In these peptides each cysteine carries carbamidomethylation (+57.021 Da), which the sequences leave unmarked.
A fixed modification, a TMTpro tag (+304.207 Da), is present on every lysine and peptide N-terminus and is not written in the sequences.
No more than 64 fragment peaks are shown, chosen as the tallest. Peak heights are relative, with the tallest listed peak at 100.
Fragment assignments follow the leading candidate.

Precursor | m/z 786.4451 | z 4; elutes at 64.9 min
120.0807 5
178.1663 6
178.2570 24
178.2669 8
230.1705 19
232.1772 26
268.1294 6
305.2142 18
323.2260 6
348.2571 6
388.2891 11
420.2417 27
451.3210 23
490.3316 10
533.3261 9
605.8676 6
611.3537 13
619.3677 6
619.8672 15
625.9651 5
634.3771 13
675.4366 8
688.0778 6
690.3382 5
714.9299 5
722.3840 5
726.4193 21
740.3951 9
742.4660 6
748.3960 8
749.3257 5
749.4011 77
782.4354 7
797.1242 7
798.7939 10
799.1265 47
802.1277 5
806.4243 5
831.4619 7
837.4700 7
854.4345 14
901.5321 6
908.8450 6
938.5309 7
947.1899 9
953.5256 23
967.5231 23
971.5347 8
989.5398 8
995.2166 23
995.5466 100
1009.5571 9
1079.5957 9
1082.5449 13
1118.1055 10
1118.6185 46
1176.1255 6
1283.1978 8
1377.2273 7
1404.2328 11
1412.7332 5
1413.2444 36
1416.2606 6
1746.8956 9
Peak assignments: 120.0807 immonium F; 305.2142 intact tag; 420.2417 b1; 451.3210 y1; 533.3261 b2; 611.3537 y2; 619.3677 b6^2+; 634.3771 b3; 722.3840 y3-H2O; 740.3951 y3; 799.1265 y12^3+; 831.4619 y8^2+; 854.4345 y4; 953.5256 y10^2+; 967.5231 y5; 1082.5449 y6
Sequence: DITNGKPFFKDINECK [90%]
Modified residues: only the fixed ones
Chemical formula: C117[13C]28H232N26[15N]8O39S
Mass error: -4.0 ppm
Bond coverage: 12 of 15
Species: Mus musculus
Observed mass: 3141.751 Da
Residues the ladder does not order: G5-K6, P7-F8, F9-K10

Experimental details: Source species: Mus musculus. Cleavage enzyme: trypsin. Acquisition: HCD on Orbitrap Fusion Lumos.